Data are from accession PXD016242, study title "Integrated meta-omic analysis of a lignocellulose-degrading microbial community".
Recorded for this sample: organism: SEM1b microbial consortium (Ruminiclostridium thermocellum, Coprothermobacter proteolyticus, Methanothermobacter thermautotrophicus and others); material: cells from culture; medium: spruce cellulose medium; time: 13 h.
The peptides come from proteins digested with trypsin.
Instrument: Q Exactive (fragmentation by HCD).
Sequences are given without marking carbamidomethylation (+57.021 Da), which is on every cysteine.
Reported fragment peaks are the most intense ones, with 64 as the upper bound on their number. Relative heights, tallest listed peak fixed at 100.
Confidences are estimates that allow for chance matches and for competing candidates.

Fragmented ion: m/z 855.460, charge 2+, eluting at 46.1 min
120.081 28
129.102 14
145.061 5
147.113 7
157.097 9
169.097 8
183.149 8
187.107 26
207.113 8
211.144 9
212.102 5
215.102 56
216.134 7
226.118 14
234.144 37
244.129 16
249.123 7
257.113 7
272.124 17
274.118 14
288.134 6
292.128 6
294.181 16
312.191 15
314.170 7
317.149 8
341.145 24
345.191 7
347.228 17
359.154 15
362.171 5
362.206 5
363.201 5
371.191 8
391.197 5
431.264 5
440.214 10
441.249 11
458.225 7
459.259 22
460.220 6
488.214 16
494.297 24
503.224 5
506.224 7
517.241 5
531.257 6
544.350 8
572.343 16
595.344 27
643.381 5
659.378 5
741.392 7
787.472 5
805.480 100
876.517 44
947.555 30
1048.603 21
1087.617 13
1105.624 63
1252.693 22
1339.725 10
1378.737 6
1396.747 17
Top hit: VDVGSFGTAAPLTFISK, very strong, 99%
Calculated monoisotopic mass: 1708.9036 Da
From protein: Extracellular solute-binding protein family 3 (Cthe_2789, A3DJ59)
Species: Acetivibrio thermocellus
Precursor neutral mass: 1708.905 Da
Peak annotations: imm F (120.081), y_1-H2O (129.102), internal GS (145.061), y_1 (147.113), internal VG (157.097), internal AP (169.097), internal PL-CO (183.149), a_2 (187.107), internal PL (211.144), b_2 (215.102), y_2-H2O (216.134), internal VGS-H2O (226.118), y_2 (234.144), internal VGS (244.129), internal TF (249.123), internal DVG (272.124), internal GSF-H2O (274.118), internal GSF (292.128), internal PLT-H2O (294.181), internal PLT (312.191), b_3 (314.170), y_3 (347.228), internal DVGS (359.154), internal LTF (362.206), b_4 (371.191), internal VGSF (391.197), b_5-H2O (440.214), b_5 (458.225), internal PLTF (459.259), y_4 (494.297), internal PLTFI (572.343), y_5 (595.344), internal PLTFIS (659.378), y_7-H2O (787.472), y_7 (805.480), y_8 (876.517), y_9 (947.555), y_10 (1048.603), y_11-H2O (1087.617), y_11 (1105.624), y_12 (1252.693), y_13 (1339.725), y_14-H2O (1378.737), y_14 (1396.747)